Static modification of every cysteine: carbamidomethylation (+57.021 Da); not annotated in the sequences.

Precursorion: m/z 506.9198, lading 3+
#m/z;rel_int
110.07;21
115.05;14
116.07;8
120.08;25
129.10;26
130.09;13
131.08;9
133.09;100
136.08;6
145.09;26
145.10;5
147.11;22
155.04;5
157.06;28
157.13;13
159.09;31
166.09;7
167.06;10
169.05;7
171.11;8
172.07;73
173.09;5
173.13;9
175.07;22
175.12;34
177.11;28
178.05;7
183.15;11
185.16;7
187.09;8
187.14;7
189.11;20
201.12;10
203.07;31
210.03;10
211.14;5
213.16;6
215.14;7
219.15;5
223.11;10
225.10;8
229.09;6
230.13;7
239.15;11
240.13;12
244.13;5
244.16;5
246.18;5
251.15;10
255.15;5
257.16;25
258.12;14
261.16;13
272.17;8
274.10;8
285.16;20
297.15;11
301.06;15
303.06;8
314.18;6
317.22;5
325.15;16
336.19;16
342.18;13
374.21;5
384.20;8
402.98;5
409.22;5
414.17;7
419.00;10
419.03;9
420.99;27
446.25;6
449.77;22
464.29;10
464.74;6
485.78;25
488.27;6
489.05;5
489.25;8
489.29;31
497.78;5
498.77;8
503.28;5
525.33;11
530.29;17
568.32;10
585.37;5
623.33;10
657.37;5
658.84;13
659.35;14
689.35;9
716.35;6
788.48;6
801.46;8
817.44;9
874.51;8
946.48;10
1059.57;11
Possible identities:
1. SDAWLEKNEEAVK (firm, 99%)
Intensity explained: 21% | Cleavages seen: 10 of 12 | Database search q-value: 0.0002 | Organism: Phaffia rhodozyma | Neutral mass: 1517.738 Da | Residues whose order the peaks leave open: N8-E10
Interpreted peaks: y1 = 147.11, y2 = 246.18, y3 = 317.22, y6 = 689.35, y7 = 817.44, y7++ = 409.22, y8 = 946.48, y9 = 1059.57, y9++ = 530.29, y10++ = 623.33, y11++ = 658.84, y12++ = 716.35, b2 = 203.07, b3 = 274.10, y1-H2O = 129.10, y1-NH3 = 130.09, y8-H2O++ = 464.74, a2 = 175.07, imm W = 159.09, y11++ M+1 = 659.35

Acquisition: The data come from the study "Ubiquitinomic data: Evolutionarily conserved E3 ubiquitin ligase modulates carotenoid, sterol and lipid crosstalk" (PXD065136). The analysed material came from Phaffia rhodozyma. The study asks how the E3 ubiquitin ligase PTR1 regulates carotenoid, sterol and lipid metabolism in the astaxanthin-producing yeast Xanthophyllomyces dendrorhous. Ubiquitinated peptides from wild-type strain CBS 6938 cells were compared with those from a PTR1-disrupted mutant. Sample conditions: strain: CBS 6938; genotype: wild type; material: cells; time: 12 h culture; extract: K-ε-GG ubiquitin remnant peptide enrichment. The digesting enzyme was trypsin. The measurements used Q Exactive HF-X as the mass spectrometer and HCD for fragmentation.